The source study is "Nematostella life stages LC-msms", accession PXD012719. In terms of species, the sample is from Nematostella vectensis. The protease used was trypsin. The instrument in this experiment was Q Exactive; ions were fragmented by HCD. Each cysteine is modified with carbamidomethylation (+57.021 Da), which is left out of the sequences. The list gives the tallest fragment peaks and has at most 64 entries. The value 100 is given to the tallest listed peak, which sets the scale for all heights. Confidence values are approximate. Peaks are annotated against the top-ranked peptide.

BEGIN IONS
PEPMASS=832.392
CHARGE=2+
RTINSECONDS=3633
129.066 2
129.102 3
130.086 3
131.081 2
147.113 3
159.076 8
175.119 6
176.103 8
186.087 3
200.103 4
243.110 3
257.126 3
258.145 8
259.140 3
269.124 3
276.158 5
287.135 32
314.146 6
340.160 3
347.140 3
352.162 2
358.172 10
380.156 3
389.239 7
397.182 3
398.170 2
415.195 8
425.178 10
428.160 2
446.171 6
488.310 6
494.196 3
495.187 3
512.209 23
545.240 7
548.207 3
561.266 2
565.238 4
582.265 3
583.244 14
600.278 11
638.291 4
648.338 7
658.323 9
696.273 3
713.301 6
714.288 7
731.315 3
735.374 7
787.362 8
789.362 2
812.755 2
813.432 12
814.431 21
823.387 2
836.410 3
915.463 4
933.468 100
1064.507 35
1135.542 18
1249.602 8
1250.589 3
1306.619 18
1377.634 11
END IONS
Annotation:
m/z 147.113: y1 +K
m/z 276.158: y2 +E
m/z 389.239: y3 +L
m/z 488.310: y4 +V
m/z 648.338: y5 +C
m/z 735.374: y6 +S
m/z 836.410: y7 +T
m/z 933.468: y8 +P
m/z 1064.507: y9 +M
m/z 1135.542: y10 +A
m/z 1249.602: y11 +N
m/z 1306.619: y12 +G
m/z 1377.634: y13 +A
m/z 159.076: b2 +TG
m/z 287.135: b3 +Q
m/z 358.172: b4 +A
m/z 415.195: b5 +G
m/z 600.278: b7 +NA
m/z 731.315: b8 +M
m/z 129.102: y1-H2O
m/z 130.086: y1-NH3
m/z 258.145: y2-H2O
m/z 915.463: y8-H2O
m/z 269.124: b3-H2O
m/z 340.160: b4-H2O
m/z 397.182: b5-H2O
m/z 398.170: b5-NH3
m/z 512.209: b6-NH3
m/z 582.265: b7-H2O
m/z 583.244: b7-NH3
m/z 713.301: b8-H2O
m/z 714.288: b8-NH3
m/z 131.081: a2
m/z 259.140: a3
m/z 823.387: p-H2O++
m/z 129.066: int AG
m/z 186.087: int GQ
m/z 200.103: int QA
m/z 243.110: int AGN
m/z 257.126: int GQA
m/z 314.146: int GQAG
m/z 347.140: int SCV
m/z 446.171: int PTSC
m/z 545.240: int PTSCV
m/z 658.323: int PTSCVL
Proposed peptides: {"TGQAGNAMPTSCVLEK": "high, 99%"}
Chemical formula: C67H114N20O25S2 | Calculated monoisotopic mass: 1662.7705 Da | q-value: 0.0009